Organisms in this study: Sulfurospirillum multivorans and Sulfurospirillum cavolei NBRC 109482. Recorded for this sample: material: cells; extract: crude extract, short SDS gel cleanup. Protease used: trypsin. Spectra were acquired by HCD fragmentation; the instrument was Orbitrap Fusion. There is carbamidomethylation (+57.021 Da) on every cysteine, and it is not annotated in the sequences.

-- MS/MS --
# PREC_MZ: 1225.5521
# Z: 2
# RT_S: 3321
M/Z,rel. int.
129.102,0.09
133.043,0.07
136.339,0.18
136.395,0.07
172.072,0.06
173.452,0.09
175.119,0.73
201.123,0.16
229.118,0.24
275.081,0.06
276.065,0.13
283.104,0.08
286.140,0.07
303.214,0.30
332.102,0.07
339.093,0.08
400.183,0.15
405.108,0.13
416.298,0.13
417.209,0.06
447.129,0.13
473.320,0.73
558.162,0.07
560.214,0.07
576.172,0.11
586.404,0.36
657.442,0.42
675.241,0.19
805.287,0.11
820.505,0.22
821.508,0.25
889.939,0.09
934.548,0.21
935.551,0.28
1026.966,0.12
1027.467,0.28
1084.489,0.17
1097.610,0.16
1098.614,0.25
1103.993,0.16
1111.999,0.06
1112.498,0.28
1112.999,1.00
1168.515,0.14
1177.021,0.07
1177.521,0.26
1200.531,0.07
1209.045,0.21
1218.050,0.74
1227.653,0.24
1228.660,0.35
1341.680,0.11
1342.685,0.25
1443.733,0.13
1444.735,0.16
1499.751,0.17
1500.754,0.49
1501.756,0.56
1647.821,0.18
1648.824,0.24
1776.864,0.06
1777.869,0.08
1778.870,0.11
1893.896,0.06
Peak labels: y1 175.119, y2 303.214, y3 416.298, y4 473.320, y5 586.404, y6 657.442, y7 820.505, y8 934.548, y9 1097.610, y11 1341.680, y13 1499.751, b2 229.118, b3 286.140, b4 400.183, b5 560.214, b6 675.241, a2 201.123, internal GNC 332.102, internal CDE 405.108, internal GNCD 447.129, imm C(cam) 133.043
Interpretation: VEGNCDEFGTDEYNYALGLKR
P(correct): 99%
Modified residues: only the fixed ones
Calculated monoisotopic mass: 2449.0856 Da
Mass error: +1.6 ppm
Explained intensity: 36%
From protein: Peptidoglycan-associated lipoprotein (pal, A0AA86ALS5)
Position in protein: 97-117
Measured neutral mass: 2449.090 Da
Residues the ladder does not order: V1-E2, E7-F8, G9-T10, D11-E12